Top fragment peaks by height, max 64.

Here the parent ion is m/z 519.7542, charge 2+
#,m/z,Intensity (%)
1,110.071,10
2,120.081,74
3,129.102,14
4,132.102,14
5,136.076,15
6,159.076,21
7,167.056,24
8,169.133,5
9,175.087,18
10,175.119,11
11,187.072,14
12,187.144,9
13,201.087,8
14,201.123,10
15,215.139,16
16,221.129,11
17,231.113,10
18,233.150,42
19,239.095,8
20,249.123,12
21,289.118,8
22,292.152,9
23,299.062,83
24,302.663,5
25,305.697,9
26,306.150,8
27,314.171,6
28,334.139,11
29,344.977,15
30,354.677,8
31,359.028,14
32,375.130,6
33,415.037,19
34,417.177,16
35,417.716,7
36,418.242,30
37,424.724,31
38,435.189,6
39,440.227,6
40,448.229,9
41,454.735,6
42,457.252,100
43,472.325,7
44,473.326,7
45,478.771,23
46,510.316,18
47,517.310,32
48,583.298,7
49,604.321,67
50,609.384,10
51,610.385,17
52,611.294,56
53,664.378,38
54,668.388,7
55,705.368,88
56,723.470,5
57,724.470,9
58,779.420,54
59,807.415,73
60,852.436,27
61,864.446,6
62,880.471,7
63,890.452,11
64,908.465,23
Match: DAFTFPGQR
Chance of being right: 99%
Molecular formula: C47H67N13O14 | Calculated monoisotopic mass: 1037.4930 Da | Species: Homo sapiens | Measured neutral mass: 1037.494 Da | Order not fixed by the main ion series: D1-A2, P6-Q8
Assigned peaks:
y4: 457.252
y6: 705.368
imm. F: 120.081
y5: 604.321
y7: 852.436
a2: 159.076
b4-H2O: 417.177
b2: 187.072
b3: 334.139
y1: 175.119
y7-H2O^2+: 417.716
y4-NH3: 440.227
b4: 435.189
y5^2+: 302.663
Apparently also in the isolation window: RQYYPVTI, charge 2, m/z 520.28; its peaks: y1 132.102, y2 233.150, b3 448.229, b4 611.294, b6 807.415, b7 908.465

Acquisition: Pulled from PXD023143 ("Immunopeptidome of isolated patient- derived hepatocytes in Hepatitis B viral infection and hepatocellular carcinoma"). organism=Homo sapiens. Undigested sample; no protease applied. Acquired on Orbitrap Fusion Lumos with HCD.